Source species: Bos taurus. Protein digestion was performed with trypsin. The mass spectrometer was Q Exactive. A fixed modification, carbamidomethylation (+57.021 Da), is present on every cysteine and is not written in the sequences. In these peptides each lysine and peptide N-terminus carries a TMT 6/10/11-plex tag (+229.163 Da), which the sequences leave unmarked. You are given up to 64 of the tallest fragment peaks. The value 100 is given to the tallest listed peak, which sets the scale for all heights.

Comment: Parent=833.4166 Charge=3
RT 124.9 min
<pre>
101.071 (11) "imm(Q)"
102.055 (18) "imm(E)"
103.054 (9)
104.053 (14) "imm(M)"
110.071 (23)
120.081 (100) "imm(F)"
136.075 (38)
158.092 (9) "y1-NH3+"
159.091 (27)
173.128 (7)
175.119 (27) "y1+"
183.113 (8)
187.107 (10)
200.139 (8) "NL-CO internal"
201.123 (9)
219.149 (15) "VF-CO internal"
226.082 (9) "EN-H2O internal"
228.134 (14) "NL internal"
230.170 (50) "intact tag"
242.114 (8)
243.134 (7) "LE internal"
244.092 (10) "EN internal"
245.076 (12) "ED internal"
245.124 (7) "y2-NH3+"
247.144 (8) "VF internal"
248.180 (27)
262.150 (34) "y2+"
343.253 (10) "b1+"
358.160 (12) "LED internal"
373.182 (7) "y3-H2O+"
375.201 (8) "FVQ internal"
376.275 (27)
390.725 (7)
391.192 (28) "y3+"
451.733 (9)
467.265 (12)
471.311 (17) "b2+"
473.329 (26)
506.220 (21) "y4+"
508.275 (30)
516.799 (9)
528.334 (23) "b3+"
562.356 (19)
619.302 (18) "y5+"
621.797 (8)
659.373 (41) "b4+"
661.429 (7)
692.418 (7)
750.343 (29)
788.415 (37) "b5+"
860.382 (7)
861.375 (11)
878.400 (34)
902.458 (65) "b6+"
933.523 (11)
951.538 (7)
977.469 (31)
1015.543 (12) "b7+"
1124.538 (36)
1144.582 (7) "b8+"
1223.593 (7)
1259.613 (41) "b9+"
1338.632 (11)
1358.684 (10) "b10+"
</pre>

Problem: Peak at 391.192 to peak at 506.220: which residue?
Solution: Between the peaks lies a gap of 115.028, matching aspartate (D), for which the residue mass is 115.027.

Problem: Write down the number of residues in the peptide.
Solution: 19 amino acid residues.

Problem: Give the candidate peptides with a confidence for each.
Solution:
* LQGMENLEDVFVQM[+15.9949]LDESR (90%)